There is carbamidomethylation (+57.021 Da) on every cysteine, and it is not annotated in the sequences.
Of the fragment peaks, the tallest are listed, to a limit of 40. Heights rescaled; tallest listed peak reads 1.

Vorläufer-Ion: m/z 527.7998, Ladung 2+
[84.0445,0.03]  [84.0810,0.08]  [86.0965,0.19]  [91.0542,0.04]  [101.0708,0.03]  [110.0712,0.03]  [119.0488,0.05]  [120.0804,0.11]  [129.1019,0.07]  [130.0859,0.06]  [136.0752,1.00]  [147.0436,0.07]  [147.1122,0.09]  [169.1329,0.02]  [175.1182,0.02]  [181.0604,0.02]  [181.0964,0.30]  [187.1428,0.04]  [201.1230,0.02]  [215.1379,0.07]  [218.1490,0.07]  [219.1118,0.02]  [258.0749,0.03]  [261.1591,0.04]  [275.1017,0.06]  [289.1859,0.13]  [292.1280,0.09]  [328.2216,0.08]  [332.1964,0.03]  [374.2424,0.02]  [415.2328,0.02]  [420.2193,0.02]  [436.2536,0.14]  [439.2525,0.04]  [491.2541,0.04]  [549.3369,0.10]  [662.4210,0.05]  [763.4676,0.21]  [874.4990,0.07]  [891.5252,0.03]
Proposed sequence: YQTLLFAAK 99%
Molecular formula: C51H79N11O13
Mass error: -0.8 ppm
Explained intensity: 81%
Bonds covered: 8 of 8
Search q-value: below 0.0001
Precursor neutral mass: 1053.585 Da
Order taken from the database: none
Fragment annotation: 136.0752: immonium Y, 763.4676: y7, 86.0965: immonium L/I, 436.2536: y4, 289.1859: y3, 120.0804: immonium F, 549.3369: y5, 147.1122: y1, 292.1280: b2, 328.2216: int TLL, 84.0810: immonium K-NH3, 215.1379: int TL, 874.4990: y8-NH3, 129.1019: y1-H2O, 218.1490: y2, 275.1017: b2-NH3, 130.0859: y1-NH3, 662.4210: y6, 261.1591: int LF, 187.1428: int TL-CO, 891.5252: y8, 84.0445: immonium Q-NH3, 332.1964: int LFA, 101.0708: immonium Q, 201.1230: y2-NH3, 374.2424: int LLF, 219.1118: int FA

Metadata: The biological source of the sample is Mytilus edulis. The sample: material: digestive gland mitochondria; extract: phosphoprotein enrichment; treatment: normoxic control. Enzyme used for proteolysis: trypsin. Instrument | Q Exactive.